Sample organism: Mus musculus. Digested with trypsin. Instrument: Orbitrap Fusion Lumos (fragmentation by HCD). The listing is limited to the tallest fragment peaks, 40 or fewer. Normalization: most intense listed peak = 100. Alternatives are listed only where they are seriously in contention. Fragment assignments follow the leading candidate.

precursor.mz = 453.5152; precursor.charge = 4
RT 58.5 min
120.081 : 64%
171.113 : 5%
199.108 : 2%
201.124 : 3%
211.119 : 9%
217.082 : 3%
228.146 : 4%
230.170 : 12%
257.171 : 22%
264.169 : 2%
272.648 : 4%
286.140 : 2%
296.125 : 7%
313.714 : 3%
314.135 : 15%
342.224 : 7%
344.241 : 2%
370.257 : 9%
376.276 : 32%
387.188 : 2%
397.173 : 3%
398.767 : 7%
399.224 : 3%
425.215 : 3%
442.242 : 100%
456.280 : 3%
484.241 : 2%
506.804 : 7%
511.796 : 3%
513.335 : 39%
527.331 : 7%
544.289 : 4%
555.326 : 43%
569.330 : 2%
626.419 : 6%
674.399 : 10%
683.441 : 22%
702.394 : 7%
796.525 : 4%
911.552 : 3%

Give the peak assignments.
376.276 → y1 +K[TMT6plex]
513.335 → y2 +H
257.171 → y2++
626.419 → y3 +L
313.714 → y3++
683.441 → y4 +G
342.224 → y4++
796.525 → y5 +I
398.767 → y5++
911.552 → y6 +D
456.280 → y6++
506.804 → y7++ +T
228.146 → b2 +AR
442.242 → b4 +VD
555.326 → b5 +L
702.394 → b6 +F
211.119 → b2-NH3
425.215 → b4-NH3
527.331 → a5
674.399 → a6
171.113 → internal IG
199.108 → internal PT
217.082 → internal TD
286.140 → internal DIG
296.125 → internal PTD-H2O
314.135 → internal PTD
387.188 → internal TDIG
399.224 → internal DIGL
484.241 → internal PTDIG
120.081 → F immonium
230.170 → tag ion

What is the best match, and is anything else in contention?
ARVDLFPTDIGLHK[TMT6plex] (almost certain, 99%)

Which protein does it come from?
Protein-glutamine gamma-glutamyltransferase 2 (Tgm2, P21981), residues 649 to 662.

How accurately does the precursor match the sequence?
The calculated value is m/z 453.5149, and the resulting error is +0.7 ppm.

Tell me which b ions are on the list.
b2, b4, b5 and b6.